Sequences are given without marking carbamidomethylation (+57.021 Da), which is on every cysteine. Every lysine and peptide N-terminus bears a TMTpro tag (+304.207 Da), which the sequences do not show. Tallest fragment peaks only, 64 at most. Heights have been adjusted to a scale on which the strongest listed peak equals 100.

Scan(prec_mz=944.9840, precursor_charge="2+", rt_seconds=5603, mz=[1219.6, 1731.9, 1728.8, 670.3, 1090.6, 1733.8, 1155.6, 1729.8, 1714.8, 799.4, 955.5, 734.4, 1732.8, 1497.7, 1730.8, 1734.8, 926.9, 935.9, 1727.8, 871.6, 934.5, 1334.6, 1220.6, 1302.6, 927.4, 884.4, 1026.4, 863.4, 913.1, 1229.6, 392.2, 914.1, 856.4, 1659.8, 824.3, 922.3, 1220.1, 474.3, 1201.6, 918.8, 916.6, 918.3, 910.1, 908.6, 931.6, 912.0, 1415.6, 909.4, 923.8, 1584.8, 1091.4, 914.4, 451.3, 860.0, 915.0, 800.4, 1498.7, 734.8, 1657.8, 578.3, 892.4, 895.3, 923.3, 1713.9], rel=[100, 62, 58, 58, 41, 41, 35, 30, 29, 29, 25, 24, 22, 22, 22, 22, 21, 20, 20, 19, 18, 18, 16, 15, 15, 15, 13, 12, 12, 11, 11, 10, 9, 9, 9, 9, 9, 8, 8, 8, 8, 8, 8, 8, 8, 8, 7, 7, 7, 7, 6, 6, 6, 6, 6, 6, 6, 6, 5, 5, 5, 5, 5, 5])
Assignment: SYDEGVAEFLGLER
Reliability: 99%
Elemental formula: C78[13C]7H130N18[15N]2O28; Explained intensity: 49%; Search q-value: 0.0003
Ions assigned: 474.3 = y4; 734.4 = y6; 863.4 = y7; 934.5 = y8; 1090.6 = y10; 1219.6 = y11; 1334.6 = y12; 1497.7 = y13; 392.2 = b1; 670.3 = b3; 799.4 = b4; 856.4 = b5; 955.5 = b6; 1026.4 = b7; 1155.6 = b8; 1302.6 = b9; 1415.6 = b10; 1714.8 = b13; 916.6 = y8-H2O; 1201.6 = y11-H2O; 927.4 = a6; 935.9 = prec-H2O++; 800.4 = b4 isotope; 1498.7 = y13 isotope

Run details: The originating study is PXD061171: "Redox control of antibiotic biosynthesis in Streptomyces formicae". Material from Streptomyces formicae was analysed. Conditions of this sample: material: whole-cell biomass; medium: SFM agar; time: 5 days growth. Digestion enzyme: trypsin. These are CID spectra acquired on Orbitrap Eclipse. The fragment scans are low resolution (about ±0.5 m/z).